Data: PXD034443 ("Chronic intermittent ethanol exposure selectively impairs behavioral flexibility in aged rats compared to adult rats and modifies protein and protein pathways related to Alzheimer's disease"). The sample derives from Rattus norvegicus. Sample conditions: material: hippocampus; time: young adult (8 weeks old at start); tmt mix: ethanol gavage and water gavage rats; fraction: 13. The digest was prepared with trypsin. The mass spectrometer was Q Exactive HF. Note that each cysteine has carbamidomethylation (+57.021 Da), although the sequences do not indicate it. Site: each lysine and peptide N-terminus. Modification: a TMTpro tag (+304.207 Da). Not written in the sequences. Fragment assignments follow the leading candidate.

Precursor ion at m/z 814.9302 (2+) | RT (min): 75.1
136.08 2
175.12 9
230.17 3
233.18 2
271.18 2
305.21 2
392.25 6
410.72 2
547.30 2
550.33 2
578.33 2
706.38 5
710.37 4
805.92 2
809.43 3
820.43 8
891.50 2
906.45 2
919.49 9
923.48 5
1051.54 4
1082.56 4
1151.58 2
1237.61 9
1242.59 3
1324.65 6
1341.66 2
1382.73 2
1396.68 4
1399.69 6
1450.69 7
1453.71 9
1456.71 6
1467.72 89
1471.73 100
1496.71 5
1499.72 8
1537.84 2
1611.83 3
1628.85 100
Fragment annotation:
ion	m/z
y1 +R	175.12
y4 +CVL	547.30
y5 +Y	710.37
y6 +V	809.43
y7 +N	923.48
y8 +Q	1051.54
y9 +W	1237.61
b1 +S	392.25
b2 +W	578.33
b3 +Q	706.38
b4 +N	820.43
b5 +V	919.49
b6 +Y	1082.56
b7 +C	1242.59
b8 +V	1341.66
y2-NH3	271.18
y7-NH3	906.45
a2	550.33
a5	891.50
precursor-H2O^2+	805.92
precursor	1628.85
immonium Y	136.08
whole tag	305.21
Possible identities:
1. SWQNVYCVLR [confident]
Modified residues: only the fixed ones
Chemical formula: C67[13C]7H114N18[15N]2O19S
Calculated monoisotopic mass: 1627.8465 Da
Precursor mass error: -0.4 ppm
Matched intensity: 42%
Backbone bonds with an ion: 9 of 9
Neutral mass: 1627.846 Da
Order taken from the database: none